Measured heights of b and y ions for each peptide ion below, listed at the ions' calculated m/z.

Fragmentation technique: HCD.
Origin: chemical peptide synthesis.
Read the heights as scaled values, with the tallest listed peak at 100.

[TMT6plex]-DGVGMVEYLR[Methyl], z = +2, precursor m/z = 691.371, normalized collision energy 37
moz: 189.135 | y: 100 | label: y1,
moz: 302.219 | y: 7 | label: y2,
moz: 345.197 | y: 38 | label: b1,
moz: 402.219 | y: 21 | label: b2,
moz: 465.282 | y: 31 | label: y3,
moz: 501.287 | y: 23 | label: b3,
moz: 558.308 | y: 27 | label: b4,
moz: 594.325 | y: 6 | label: y4,
moz: 689.349 | y: 63 | label: b5,
moz: 693.393 | y: 6 | label: y5,
moz: 788.417 | y: 37 | label: b6,
moz: 824.433 | y: 4 | label: y6,
moz: 881.455 | y: 25 | label: y7,
moz: 917.460 | y: 83 | label: b7,
moz: 980.523 | y: 6 | label: y8,
moz: 1037.545 | y: 53 | label: y9,
moz: 1080.523 | y: 34 | label: b8,
moz: 1193.607 | y: 11 | label: b9

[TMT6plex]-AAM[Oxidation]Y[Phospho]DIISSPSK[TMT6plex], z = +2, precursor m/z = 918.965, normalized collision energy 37
moz: 301.207 | y: 54 | label: b1,
moz: 372.244 | y: 48 | label: b2,
moz: 376.276 | y: 37 | label: y1,
moz: 463.308 | y: 8 | label: y2,
moz: 519.280 | y: 6 | label: b3,
moz: 560.361 | y: 100 | label: y3,
moz: 647.393 | y: 42 | label: y4,
moz: 734.425 | y: 60 | label: y5,
moz: 762.310 | y: 2 | label: b4,
moz: 847.509 | y: 62 | label: y6,
moz: 877.336 | y: 16 | label: b5,
moz: 960.593 | y: 22 | label: y7,
moz: 990.421 | y: 8 | label: b6,
moz: 1075.620 | y: 6 | label: y8,
moz: 1103.505 | y: 7 | label: b7,
moz: 1318.649 | y: 4 | label: y9

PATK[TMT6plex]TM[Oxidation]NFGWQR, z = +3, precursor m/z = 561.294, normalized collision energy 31
moz: 169.097 | y: 42 | label: b2,
moz: 175.119 | y: 92 | label: y1,
moz: 270.145 | y: 12 | label: b3,
moz: 303.178 | y: 12 | label: y2,
moz: 314.205 | y: 42 | label: b4^2+,
moz: 364.729 | y: 12 | label: b5^2+,
moz: 438.247 | y: 12 | label: b6^2+,
moz: 489.257 | y: 8 | label: y3,
moz: 495.268 | y: 15 | label: b7^2+,
moz: 546.278 | y: 100 | label: y4,
moz: 568.802 | y: 4 | label: b8^2+,
moz: 627.403 | y: 12 | label: b4,
moz: 690.353 | y: 12 | label: b10^2+,
moz: 693.347 | y: 50 | label: y5,
moz: 706.869 | y: 23 | label: y9^2+,
moz: 757.393 | y: 62 | label: y10^2+,
moz: 792.911 | y: 35 | label: y11^2+,
moz: 807.390 | y: 77 | label: y6,
moz: 954.425 | y: 12 | label: y7,
moz: 1055.473 | y: 19 | label: y8

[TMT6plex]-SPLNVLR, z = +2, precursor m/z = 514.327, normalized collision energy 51
moz: 175.119 | y: 100 | label: y1,
moz: 288.203 | y: 13 | label: y2,
moz: 317.202 | y: 89 | label: b1,
moz: 387.271 | y: 7 | label: y3,
moz: 414.255 | y: 7 | label: b2,
moz: 501.314 | y: 7 | label: y4,
moz: 527.339 | y: 58 | label: b3,
moz: 614.398 | y: 11 | label: y5,
moz: 641.382 | y: 66 | label: b4,
moz: 711.451 | y: 11 | label: y6,
moz: 740.450 | y: 3 | label: b5

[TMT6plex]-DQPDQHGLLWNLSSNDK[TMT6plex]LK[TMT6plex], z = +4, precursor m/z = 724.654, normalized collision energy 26
moz: 345.197 | y: 11 | label: b1,
moz: 376.276 | y: 13 | label: y1,
moz: 423.812 | y: 29 | label: y3^2+,
moz: 473.256 | y: 17 | label: b2,
moz: 475.730 | y: 32 | label: b6^2+,
moz: 481.326 | y: 3 | label: y4^2+,
moz: 489.360 | y: 5 | label: y2,
moz: 504.241 | y: 100 | label: b7^2+,
moz: 538.347 | y: 3 | label: y5^2+,
moz: 560.783 | y: 55 | label: b8^2+,
moz: 581.863 | y: 10 | label: y6^2+,
moz: 617.325 | y: 28 | label: b9^2+,
moz: 625.379 | y: 31 | label: y7^2+,
moz: 681.922 | y: 22 | label: y8^2+,
moz: 685.335 | y: 46 | label: b4,
moz: 695.074 | y: 7 | label: y14^3+,
moz: 710.365 | y: 4 | label: b10^2+,
moz: 737.760 | y: 2 | label: y15^3+,
moz: 738.943 | y: 40 | label: y9^2+,
moz: 767.386 | y: 9 | label: b11^2+,
moz: 808.453 | y: 1 | label: y17^3+,
moz: 813.394 | y: 33 | label: b5,
moz: 831.983 | y: 49 | label: y10^2+,
moz: 888.525 | y: 25 | label: y11^2+,
moz: 945.067 | y: 7 | label: y12^2+,
moz: 950.453 | y: 3 | label: b6,
moz: 973.577 | y: 18 | label: y13^2+,
moz: 1007.474 | y: 2 | label: b7,
moz: 1042.107 | y: 2 | label: y14^2+,
moz: 1120.558 | y: 1 | label: b8,
moz: 1162.720 | y: 2 | label: y6,
moz: 1233.642 | y: 1 | label: b9,
moz: 1249.752 | y: 3 | label: y7,
moz: 1362.836 | y: 1 | label: y8,
moz: 1476.879 | y: 1 | label: y9

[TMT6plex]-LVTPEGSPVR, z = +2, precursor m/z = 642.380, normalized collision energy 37
moz: 175.119 | y: 70 | label: y1,
moz: 274.187 | y: 2 | label: y2,
moz: 343.254 | y: 100 | label: b1,
moz: 371.240 | y: 18 | label: y3,
moz: 442.323 | y: 69 | label: b2,
moz: 458.272 | y: 5 | label: y4,
moz: 515.294 | y: 68 | label: y5,
moz: 543.370 | y: 73 | label: b3,
moz: 644.336 | y: 5 | label: y6,
moz: 741.389 | y: 51 | label: y7,
moz: 769.466 | y: 24 | label: b5,
moz: 826.487 | y: 19 | label: b6,
moz: 842.437 | y: 36 | label: y8,
moz: 913.519 | y: 39 | label: b7,
moz: 941.505 | y: 60 | label: y9,
moz: 1010.572 | y: 4 | label: b8

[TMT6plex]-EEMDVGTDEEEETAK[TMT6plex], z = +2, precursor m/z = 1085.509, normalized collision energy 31
moz: 359.213 | y: 19 | label: b1,
moz: 376.276 | y: 42 | label: y1,
moz: 447.313 | y: 22 | label: y2,
moz: 488.255 | y: 33 | label: b2,
moz: 548.361 | y: 30 | label: y3,
moz: 619.296 | y: 16 | label: b3,
moz: 677.403 | y: 16 | label: y4,
moz: 734.323 | y: 100 | label: b4,
moz: 806.446 | y: 17 | label: y5,
moz: 833.391 | y: 28 | label: b5,
moz: 890.413 | y: 10 | label: b6,
moz: 935.488 | y: 11 | label: y6,
moz: 1064.531 | y: 28 | label: y7,
moz: 1106.487 | y: 31 | label: b8,
moz: 1179.558 | y: 10 | label: y8,
moz: 1235.530 | y: 6 | label: b9,
moz: 1280.605 | y: 6 | label: y9,
moz: 1337.627 | y: 22 | label: y10,
moz: 1364.573 | y: 5 | label: b10,
moz: 1436.695 | y: 16 | label: y11,
moz: 1493.615 | y: 6 | label: b11,
moz: 1551.722 | y: 6 | label: y12

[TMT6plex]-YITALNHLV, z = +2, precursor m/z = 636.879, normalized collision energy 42
moz: 231.170 | y: 6 | label: y2,
moz: 368.229 | y: 6 | label: y3,
moz: 393.234 | y: 40 | label: b1,
moz: 506.318 | y: 38 | label: b2,
moz: 521.798 | y: 7 | label: b7^2+,
moz: 607.365 | y: 47 | label: b3,
moz: 678.402 | y: 100 | label: b4,
moz: 791.486 | y: 73 | label: b5,
moz: 905.529 | y: 73 | label: b6

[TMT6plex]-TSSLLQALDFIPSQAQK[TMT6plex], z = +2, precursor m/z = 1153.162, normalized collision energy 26
moz: 331.218 | y: 3 | label: b1,
moz: 376.276 | y: 9 | label: y1,
moz: 504.334 | y: 6 | label: y2,
moz: 505.282 | y: 3 | label: b3,
moz: 575.371 | y: 6 | label: y3,
moz: 618.366 | y: 9 | label: b4,
moz: 703.430 | y: 3 | label: y4,
moz: 731.450 | y: 19 | label: b5,
moz: 859.509 | y: 19 | label: b6,
moz: 887.515 | y: 100 | label: y6,
moz: 930.546 | y: 17 | label: b7,
moz: 1000.599 | y: 11 | label: y7,
moz: 1043.630 | y: 18 | label: b8,
moz: 1147.667 | y: 24 | label: y8,
moz: 1158.657 | y: 23 | label: b9,
moz: 1262.694 | y: 11 | label: y9,
moz: 1305.725 | y: 12 | label: b10,
moz: 1375.778 | y: 6 | label: y10,
moz: 1418.809 | y: 32 | label: b11,
moz: 1446.815 | y: 7 | label: y11,
moz: 1574.874 | y: 4 | label: y12,
moz: 1687.958 | y: 2 | label: y13

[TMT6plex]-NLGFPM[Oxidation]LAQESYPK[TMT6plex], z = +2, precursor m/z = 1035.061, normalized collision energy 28
moz: 344.213 | y: 17 | label: b1,
moz: 376.276 | y: 7 | label: y1,
moz: 457.297 | y: 24 | label: b2,
moz: 473.328 | y: 100 | label: y2,
moz: 514.319 | y: 22 | label: b3,
moz: 636.392 | y: 13 | label: y3,
moz: 661.387 | y: 81 | label: b4,
moz: 704.871 | y: 9 | label: y10^2+,
moz: 723.424 | y: 18 | label: y4,
moz: 758.440 | y: 1 | label: b5,
moz: 778.405 | y: 2 | label: y11^2+,
moz: 852.466 | y: 10 | label: y5,
moz: 863.458 | y: 2 | label: y13^2+,
moz: 905.475 | y: 5 | label: b6,
moz: 980.525 | y: 10 | label: y6,
moz: 1018.559 | y: 7 | label: b7,
moz: 1051.562 | y: 10 | label: y7,
moz: 1089.596 | y: 6 | label: b8,
moz: 1164.646 | y: 4 | label: y8,
moz: 1217.655 | y: 3 | label: b9,
moz: 1346.698 | y: 3 | label: b10,
moz: 1408.734 | y: 13 | label: y10,
moz: 1433.730 | y: 2 | label: b11,
moz: 1555.803 | y: 1 | label: y11,
moz: 1596.793 | y: 5 | label: b12,
moz: 1612.824 | y: 2 | label: y12

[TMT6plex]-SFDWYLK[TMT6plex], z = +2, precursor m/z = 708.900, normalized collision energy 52
moz: 317.202 | y: 45 | label: b1,
moz: 376.276 | y: 28 | label: y1,
moz: 464.271 | y: 15 | label: b2,
moz: 489.360 | y: 11 | label: y2,
moz: 579.298 | y: 100 | label: b3,
moz: 652.423 | y: 4 | label: y3,
moz: 765.377 | y: 6 | label: b4,
moz: 838.502 | y: 1 | label: y4,
moz: 928.440 | y: 1 | label: b5

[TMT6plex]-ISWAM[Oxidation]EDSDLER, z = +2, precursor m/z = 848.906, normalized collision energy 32
moz: 175.119 | y: 82 | label: y1,
moz: 304.162 | y: 5 | label: y2,
moz: 343.254 | y: 100 | label: b1,
moz: 417.246 | y: 71 | label: y3,
moz: 430.286 | y: 32 | label: b2,
moz: 532.273 | y: 5 | label: y4,
moz: 616.366 | y: 19 | label: b3,
moz: 619.305 | y: 67 | label: y5,
moz: 687.403 | y: 27 | label: b4,
moz: 734.332 | y: 11 | label: y6,
moz: 834.438 | y: 4 | label: b5,
moz: 863.374 | y: 6 | label: y7,
moz: 963.481 | y: 3 | label: b6,
moz: 1010.410 | y: 2 | label: y8,
moz: 1081.447 | y: 3 | label: y9,
moz: 1267.526 | y: 2 | label: y10,
moz: 1280.567 | y: 7 | label: b9,
moz: 1393.651 | y: 1 | label: b10

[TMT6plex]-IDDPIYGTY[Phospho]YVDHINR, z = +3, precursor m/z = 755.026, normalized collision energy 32
moz: 175.119 | y: 13 | label: y1,
moz: 270.156 | y: 10 | label: y4^2+,
moz: 289.162 | y: 18 | label: y2,
moz: 327.670 | y: 5 | label: y5^2+,
moz: 343.254 | y: 10 | label: b1,
moz: 377.204 | y: 4 | label: y6^2+,
moz: 402.246 | y: 17 | label: y3,
moz: 458.281 | y: 13 | label: b2,
moz: 458.735 | y: 8 | label: y7^2+,
moz: 539.305 | y: 43 | label: y4,
moz: 573.308 | y: 100 | label: b3,
moz: 580.250 | y: 13 | label: y8^2+,
moz: 630.774 | y: 24 | label: y9^2+,
moz: 654.332 | y: 37 | label: y5,
moz: 659.285 | y: 49 | label: y10^2+,
moz: 670.361 | y: 51 | label: b4,
moz: 740.816 | y: 41 | label: y11^2+,
moz: 753.400 | y: 21 | label: y6,
moz: 783.445 | y: 97 | label: b5,
moz: 845.885 | y: 8 | label: y13^2+,
moz: 916.464 | y: 23 | label: y7,
moz: 931.416 | y: 2 | label: b13^2+,
moz: 946.508 | y: 25 | label: b6,
moz: 1003.530 | y: 9 | label: b7,
moz: 1104.578 | y: 3 | label: b8,
moz: 1159.493 | y: 12 | label: y8,
moz: 1260.541 | y: 6 | label: y9,
moz: 1317.562 | y: 18 | label: y10,
moz: 1347.607 | y: 2 | label: b9,
moz: 1480.626 | y: 12 | label: y11